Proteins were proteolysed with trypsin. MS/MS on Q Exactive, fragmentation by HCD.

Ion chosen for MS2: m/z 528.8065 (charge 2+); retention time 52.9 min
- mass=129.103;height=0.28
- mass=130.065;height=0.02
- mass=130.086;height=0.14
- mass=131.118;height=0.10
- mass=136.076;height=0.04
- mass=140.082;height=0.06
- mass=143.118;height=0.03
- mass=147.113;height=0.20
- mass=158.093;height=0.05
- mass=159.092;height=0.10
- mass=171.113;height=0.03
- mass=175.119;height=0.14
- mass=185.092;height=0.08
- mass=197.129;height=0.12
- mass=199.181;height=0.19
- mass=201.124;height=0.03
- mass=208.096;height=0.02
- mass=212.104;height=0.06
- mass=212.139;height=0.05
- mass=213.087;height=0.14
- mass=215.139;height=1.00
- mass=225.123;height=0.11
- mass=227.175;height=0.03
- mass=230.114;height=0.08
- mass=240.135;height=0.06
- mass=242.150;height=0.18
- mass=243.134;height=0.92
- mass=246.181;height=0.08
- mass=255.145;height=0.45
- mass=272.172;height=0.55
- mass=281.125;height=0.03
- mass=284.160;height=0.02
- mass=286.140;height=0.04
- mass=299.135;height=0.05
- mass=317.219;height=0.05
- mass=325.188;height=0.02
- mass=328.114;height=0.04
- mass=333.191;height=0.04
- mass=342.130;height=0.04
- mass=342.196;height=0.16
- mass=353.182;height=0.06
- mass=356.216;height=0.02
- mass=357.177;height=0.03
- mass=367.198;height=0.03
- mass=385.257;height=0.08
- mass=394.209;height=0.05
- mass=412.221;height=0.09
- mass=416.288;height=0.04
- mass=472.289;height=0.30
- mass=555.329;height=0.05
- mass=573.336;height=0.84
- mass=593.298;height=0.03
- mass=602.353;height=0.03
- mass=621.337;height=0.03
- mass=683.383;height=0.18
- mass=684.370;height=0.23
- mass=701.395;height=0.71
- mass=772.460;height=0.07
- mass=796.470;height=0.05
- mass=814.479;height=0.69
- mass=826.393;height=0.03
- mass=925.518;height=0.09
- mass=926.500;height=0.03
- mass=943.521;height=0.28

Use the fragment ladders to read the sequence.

The precursor sits at m/z 528.8065 with charge 2+, so the neutral mass is 1055.598 Da.

y series, reading in from the C-terminus, initial value water plus a proton (19.018):
y1 175.119: +156.101 = R
y2 272.172: +97.053 = P
y3 385.257: +113.085 = L/I
y4 472.289: +87.032 = S
y5 573.336: +101.047 = T
y6 701.395: +128.059 = Q
y7 814.479: +113.084 = L/I
y8 943.521: +129.042 = E
Going from the last y ion to the whole peptide (MH+): 113.08 = L/I

Here is the b series, read from the N-terminus and starting from a proton (1.007):
b2 243.134: +242.127 = a gap consistent with E + L/I, or K + N
b3 356.216: +113.082 = L/I

The matched sequence, IEIQTSIPR, has a theoretical mass of 1055.598 Da. Telling L from I takes more than these masses.

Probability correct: 99%
Peak assignments: 158.093 [y1-NH3], 175.119 [y1], 201.124 [int. SI], 212.104 [int. QT-H2O], 215.139 [a2], 225.123 [b2-H2O], 230.114 [int. QT], 242.150 [int. IQ], 243.134 [b2], 255.145 [y2-NH3], 272.172 [y2], 342.196 [y6-H2O++], 356.216 [b3], 385.257 [y3], 472.289 [y4], 555.329 [y5-H2O], 573.336 [y5], 683.383 [y6-H2O], 684.370 [y6-NH3], 701.395 [y6], 796.470 [y7-H2O], 814.479 [y7], 925.518 [y8-H2O], 926.500 [y8-NH3], 943.521 [y8]
Looks chimeric with: ILDPDEKGIGEVAVK [z=3] - 147.113 [y1], 227.175 [b2], 246.181 [y2], 317.219 [y3], 416.288 [y4], 602.353 [y6], 772.460 [y8]